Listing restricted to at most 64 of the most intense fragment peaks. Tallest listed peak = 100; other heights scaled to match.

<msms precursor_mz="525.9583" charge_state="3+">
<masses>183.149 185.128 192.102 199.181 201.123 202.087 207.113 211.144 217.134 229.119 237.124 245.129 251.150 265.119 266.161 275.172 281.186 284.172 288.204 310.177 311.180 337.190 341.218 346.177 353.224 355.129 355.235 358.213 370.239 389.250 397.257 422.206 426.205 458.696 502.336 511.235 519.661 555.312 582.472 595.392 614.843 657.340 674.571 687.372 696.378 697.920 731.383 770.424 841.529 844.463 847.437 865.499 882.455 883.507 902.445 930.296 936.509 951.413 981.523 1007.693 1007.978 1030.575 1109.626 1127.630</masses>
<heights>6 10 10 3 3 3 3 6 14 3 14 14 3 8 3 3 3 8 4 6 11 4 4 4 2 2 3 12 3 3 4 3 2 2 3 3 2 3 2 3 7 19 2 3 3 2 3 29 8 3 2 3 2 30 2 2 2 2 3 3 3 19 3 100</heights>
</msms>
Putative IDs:
1. ALYTPFLLMELHK, 99%
Modifications: none
Chemical formula: C76H118N16O18S
Calculated monoisotopic mass: 1574.8531 Da
Error: -0.0 ppm
Matched intensity: 70%
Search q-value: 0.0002
Explained peaks:
ion	m/z
y2	284.17
y3	397.26
y5	657.34
y6	770.42
y7	883.51
y8	1030.58
y9	1127.63
y10²⁺	614.84
y11²⁺	696.38
b2	185.13
y2-H2O	266.16
y7-H2O	865.50
y9-H2O	1109.63
y9-H2O²⁺	555.31
y11-H2O²⁺	687.37
internal-PF-CO	217.13
internal-YT-CO	237.12
internal-PF	245.13
internal-LH	251.15
internal-YT	265.12
internal-TPF	346.18
internal-PFL	358.21
internal-MELH	511.24
internal-PFLLME	731.38

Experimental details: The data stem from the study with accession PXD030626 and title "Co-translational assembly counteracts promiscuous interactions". The sample material stems from Saccharomyces cerevisiae. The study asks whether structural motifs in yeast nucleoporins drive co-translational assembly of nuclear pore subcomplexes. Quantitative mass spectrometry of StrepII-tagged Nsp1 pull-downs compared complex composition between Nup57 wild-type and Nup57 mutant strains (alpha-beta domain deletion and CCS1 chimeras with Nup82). Strep-Tactin affinity pull-down eluates reduced (TCEP), alkylated (IAA), S-trap tryptic digestion, OASIS desalting; nano-LC C18 (50 cm) 90 min gradient, data-dependent HCD on Orbitrap Fusion Lumos. Conditions of this sample: material: affinity pull-down eluate. Protease for the digest: trypsin. Data acquired on Orbitrap Fusion Lumos. Multiply charged fragments may be listed at their singly charged m/z, since the data were charge-deconvoluted.